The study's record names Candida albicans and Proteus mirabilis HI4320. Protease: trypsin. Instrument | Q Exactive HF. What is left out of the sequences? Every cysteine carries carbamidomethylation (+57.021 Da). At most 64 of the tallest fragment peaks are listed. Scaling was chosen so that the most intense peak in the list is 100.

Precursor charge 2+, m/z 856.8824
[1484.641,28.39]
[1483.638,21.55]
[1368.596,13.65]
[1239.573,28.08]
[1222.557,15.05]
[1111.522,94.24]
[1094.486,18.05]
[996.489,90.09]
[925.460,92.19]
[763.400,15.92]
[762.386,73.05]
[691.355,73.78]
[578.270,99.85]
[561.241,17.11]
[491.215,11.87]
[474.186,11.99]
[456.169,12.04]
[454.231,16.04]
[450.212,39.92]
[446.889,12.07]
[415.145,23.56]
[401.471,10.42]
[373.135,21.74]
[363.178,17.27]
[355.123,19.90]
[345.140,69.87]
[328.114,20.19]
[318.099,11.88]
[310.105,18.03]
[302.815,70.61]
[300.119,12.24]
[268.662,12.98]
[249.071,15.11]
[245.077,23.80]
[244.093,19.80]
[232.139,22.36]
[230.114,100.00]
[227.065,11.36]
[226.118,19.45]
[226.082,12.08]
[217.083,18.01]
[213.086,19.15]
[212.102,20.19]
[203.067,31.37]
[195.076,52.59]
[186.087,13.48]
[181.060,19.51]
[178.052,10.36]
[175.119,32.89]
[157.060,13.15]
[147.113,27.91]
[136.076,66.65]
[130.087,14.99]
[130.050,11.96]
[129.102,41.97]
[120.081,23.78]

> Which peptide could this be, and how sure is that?
TQDEQN[+0.9840]AYALGASMGR 0.99

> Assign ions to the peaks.
175.119 y1; 232.139 y2; 363.178 y3; 450.212 y4; 578.270 y6; 691.355 y7; 762.386 y8; 925.460 y9; 996.489 y10; 1111.522 y11; 1239.573 y12; 1368.596 y13; 1483.638 y14; 230.114 b2; 345.140 b3; 474.186 b4; 561.241 y6-NH3; 454.231 y9-H2O 2+; 1094.486 y11-NH3; 1222.557 y12-NH3; 212.102 b2-H2O; 213.086 b2-NH3; 328.114 b3-NH3; 456.169 b4-H2O; 217.083 int(DE-CO); 227.065 int(DE-H2O); 244.093 int(QD); 245.077 int(DE); 355.123 int(QDE-H2O); 373.135 int(QDE); 136.076 imm. Y; 1484.641 y14 isotope

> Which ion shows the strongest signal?
m/z 230.114 is labelled b2, which refers to the first 2 residues (TQ), charge 1+.

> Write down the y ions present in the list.
y1, y2, y3, y4, y6, y7, y8, y9, y10, y11, y12, y13 and y14.